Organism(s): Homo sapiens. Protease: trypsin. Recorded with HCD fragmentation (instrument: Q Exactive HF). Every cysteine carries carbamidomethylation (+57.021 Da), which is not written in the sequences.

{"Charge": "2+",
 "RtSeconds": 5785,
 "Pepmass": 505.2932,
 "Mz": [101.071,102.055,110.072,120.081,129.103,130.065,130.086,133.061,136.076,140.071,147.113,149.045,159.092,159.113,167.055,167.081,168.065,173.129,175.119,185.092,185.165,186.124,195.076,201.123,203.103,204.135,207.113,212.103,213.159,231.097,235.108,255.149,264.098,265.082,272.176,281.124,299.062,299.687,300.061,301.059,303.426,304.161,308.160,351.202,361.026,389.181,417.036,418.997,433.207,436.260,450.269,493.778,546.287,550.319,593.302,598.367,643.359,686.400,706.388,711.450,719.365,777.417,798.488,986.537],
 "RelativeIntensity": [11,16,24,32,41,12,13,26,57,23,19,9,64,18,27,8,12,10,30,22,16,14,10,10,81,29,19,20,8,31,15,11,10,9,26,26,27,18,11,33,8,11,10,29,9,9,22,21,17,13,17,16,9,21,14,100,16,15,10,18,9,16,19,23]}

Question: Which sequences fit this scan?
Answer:
1. NPSIPNVLR: almost certain, 99%

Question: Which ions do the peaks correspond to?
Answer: 175.119 = y1, 195.076 = b2-17, 212.103 = b2, 281.124 = b3-18, 299.687 = y5^2, 598.367 = y5, 711.450 = y6, 798.488 = y7
Probably mixed in: TEWLDGKHVVFGK, charge 3, m/z 505.94; its peaks: 147.113 = y1, 204.135 = y2, 231.097 = b2, 351.202 = y3, 450.269 = y4, 686.400 = y6, 986.537 = y9